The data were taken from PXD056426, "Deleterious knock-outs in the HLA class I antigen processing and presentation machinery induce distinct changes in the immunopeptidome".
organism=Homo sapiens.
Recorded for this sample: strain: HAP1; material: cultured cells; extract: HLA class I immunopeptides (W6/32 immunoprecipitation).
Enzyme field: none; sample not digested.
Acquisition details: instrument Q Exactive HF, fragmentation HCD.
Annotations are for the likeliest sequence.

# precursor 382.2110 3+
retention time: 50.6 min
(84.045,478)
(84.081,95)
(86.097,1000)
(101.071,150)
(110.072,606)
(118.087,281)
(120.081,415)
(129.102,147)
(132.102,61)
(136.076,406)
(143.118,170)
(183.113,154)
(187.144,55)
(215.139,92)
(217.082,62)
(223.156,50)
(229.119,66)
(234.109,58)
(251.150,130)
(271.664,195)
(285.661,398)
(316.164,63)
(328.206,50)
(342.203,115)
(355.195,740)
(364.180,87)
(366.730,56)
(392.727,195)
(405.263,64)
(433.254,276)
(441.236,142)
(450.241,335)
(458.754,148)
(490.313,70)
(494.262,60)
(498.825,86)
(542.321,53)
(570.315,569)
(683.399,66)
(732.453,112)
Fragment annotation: 118.087 y(1); 433.254 b(3); 570.315 b(4); 285.661 b(4)(2+); 683.399 b(5); 342.203 b(5)(2+); 392.727 b(6)(2+); 450.241 b(7)(2+); 229.119 y(2)-17; 441.236 b(7)-18(2+); 405.263 a(3); 542.321 a(4); 187.144 int(IT-28); 215.139 int(IT); 217.082 int(TD); 223.156 int(HI-28); 251.150 int(HI); 84.045 imm Q-17; 86.097 imm L/I; 101.071 imm Q; 110.072 imm H; 136.076 imm Y
ID: RLYHITDQV (99%)
Elemental formula: C51H81N15O15
Monoisotopic mass: 1143.6037 Da
Precursor error: +6.6 ppm
Backbone bonds with an ion: 6 of 8
Protein match: N-acetyllactosaminide beta-1,3-N-acetylglucosaminyltransferase 2 (B3GNT2, Q9NY97)
Protein positions: 318-326
Species: Homo sapiens
Residues whose order the peaks leave open: R1-Y3